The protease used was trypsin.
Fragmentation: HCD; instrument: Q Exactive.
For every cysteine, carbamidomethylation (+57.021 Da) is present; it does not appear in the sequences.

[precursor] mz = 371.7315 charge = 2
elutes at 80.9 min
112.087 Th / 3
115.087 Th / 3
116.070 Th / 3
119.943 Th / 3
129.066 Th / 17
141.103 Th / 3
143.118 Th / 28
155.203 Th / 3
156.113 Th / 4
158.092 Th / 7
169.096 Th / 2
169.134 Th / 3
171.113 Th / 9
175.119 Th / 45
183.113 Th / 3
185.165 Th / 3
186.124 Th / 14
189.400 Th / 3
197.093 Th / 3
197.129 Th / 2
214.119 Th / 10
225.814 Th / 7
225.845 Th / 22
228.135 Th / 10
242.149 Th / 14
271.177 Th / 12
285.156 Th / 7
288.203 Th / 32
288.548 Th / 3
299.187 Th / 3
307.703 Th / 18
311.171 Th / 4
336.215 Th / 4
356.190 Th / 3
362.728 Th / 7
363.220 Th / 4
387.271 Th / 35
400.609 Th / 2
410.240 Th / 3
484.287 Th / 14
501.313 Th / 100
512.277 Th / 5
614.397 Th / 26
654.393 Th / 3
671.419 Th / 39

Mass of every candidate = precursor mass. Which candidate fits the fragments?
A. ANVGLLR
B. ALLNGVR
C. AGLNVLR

C

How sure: almost certain, 99%
Interpreted peaks: immonium R-NH3 at 112.09 | b2 at 129.07 | internal GL-CO at 143.12 | y1-NH3 at 158.09 | internal GL at 171.11 | y1 at 175.12 | internal NV-CO at 186.12 | internal NV at 214.12 | internal LN at 228.14 | b3 at 242.15 | y2-NH3 at 271.18 | internal GLN at 285.16 | y2 at 288.20 | y5-NH3^2+ at 299.19 | y5^2+ at 307.70 | y6^2+ at 336.22 | b4 at 356.19 | p-H2O^2+ at 362.73 | p-NH3^2+ at 363.22 | y3 at 387.27 | y4-NH3 at 484.29 | y4 at 501.31 | y5 at 614.40 | y6-NH3 at 654.39 | y6 at 671.42